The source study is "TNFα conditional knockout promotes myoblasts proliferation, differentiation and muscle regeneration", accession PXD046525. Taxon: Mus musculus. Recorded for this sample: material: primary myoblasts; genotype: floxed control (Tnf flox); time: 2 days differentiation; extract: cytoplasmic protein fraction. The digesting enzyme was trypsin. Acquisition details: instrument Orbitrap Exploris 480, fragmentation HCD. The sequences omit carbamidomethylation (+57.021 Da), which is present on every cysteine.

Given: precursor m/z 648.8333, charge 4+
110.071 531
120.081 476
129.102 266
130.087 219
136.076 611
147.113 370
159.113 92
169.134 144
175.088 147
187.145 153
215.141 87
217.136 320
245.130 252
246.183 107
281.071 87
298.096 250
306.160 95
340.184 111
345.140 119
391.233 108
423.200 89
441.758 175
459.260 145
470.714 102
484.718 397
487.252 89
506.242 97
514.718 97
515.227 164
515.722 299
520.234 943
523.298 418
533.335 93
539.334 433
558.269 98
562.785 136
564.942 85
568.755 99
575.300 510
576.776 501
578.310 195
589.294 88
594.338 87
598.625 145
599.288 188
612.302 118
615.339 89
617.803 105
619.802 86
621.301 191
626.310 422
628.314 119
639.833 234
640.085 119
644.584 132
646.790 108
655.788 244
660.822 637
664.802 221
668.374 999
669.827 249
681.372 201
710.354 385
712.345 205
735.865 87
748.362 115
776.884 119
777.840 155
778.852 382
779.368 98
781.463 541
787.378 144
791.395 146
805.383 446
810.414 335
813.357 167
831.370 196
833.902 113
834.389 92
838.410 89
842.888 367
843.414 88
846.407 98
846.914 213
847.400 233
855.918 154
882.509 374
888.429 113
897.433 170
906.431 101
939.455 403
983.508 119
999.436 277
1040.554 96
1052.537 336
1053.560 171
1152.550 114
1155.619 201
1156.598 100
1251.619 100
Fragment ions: 110.071: imm(H); 120.081: imm(F); 129.102: y1-H2O; 130.087: y1-NH3; 147.113: y1; 187.145: internal TI-CO; 215.141: internal TI; 246.183: y2; 391.233: y7++; 423.200: internal EGHV; 441.758: y8++; 484.718: b9++; 520.234: b10++; 539.334: y5; 576.776: b11++; 578.310: y11++; 626.310: b12++; 644.584: precursor-NH3++++; 660.822: b13-H2O++; 668.374: y6; 669.827: b13++; 710.354: b14-H2O++; 776.884: b15++; 781.463: y7; 805.383: b16++; 813.357: b8-H2O; 831.370: b8; 846.914: b17-H2O++; 847.400: b17-NH3++; 855.918: b17++; 882.509: y8; 897.433: b18-H2O++; 906.431: b18++; 1152.550: b11; 1155.619: y11; 1251.619: b12
Top hit: FSTHESAAHAIVSVN(deam)GTTIEGHVVK (probable)
Modifications: deamidation on N15
Intensity explained: 50%
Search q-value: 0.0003
From protein: Nucleolysin TIAR (Tial1, P70318)
Protein positions: 264-288
Precursor neutral mass: 2591.304 Da